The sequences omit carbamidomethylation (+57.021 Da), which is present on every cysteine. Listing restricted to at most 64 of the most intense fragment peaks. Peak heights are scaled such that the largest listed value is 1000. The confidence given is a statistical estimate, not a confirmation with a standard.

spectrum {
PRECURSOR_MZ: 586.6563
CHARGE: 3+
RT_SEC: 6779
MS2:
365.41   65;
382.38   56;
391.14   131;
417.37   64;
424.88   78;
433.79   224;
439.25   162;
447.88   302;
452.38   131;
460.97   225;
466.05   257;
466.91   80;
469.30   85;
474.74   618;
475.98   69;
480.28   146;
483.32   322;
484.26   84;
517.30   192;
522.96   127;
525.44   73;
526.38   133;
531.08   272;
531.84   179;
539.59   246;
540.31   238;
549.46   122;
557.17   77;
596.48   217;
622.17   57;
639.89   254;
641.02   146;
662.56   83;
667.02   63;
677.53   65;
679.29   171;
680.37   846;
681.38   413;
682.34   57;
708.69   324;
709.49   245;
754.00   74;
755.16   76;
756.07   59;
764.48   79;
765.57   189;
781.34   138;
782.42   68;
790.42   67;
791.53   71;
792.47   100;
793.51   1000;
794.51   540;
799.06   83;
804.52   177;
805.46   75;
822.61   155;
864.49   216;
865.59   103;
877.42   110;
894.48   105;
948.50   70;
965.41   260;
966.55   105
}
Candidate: NGGLGHMNIALLSDLTK[+4.0251] (prob. 0.99)
PTMs: a SILAC label on K17 | Formula: C75H124[2H]4N22O24S | Calculated mass: 1756.9444 Da | Explained intensity: 53% | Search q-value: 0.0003 | Order taken from the database: G5-N8
Assignments: 365.41 -> y3; 391.14 -> b8^2+; 447.88 -> b9^2+; 480.28 -> y4; 483.32 -> b10^2+; 596.48 -> b12^2+; 639.89 -> b13^2+; 680.37 -> y6; 681.38 -> y6 isotope; 708.69 -> y13^2+; 754.00 -> b15^2+; 765.57 -> y14^2+; 781.34 -> b8; 782.42 -> b8 isotope; 793.51 -> y7; 794.51 -> y7 isotope; 804.52 -> b16^2+; 822.61 -> y16^2+; 864.49 -> y8; 865.59 -> y8 isotope; 894.48 -> b9; 965.41 -> b10; 966.55 -> b10 isotope

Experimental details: The biological material was derived from Homo sapiens. The sample: strain: RPE-1; material: cell lysate; extract: GFP nanotrap immunoprecipitation; silac channels: GFP (light), GFP-SNX3 (medium), GFP-SNX12 (heavy). Proteolytic enzyme: trypsin. The instrument in this experiment was LTQ Orbitrap Velos; ions were fragmented by CID. MS2 resolution: low (0.5 m/z tolerance).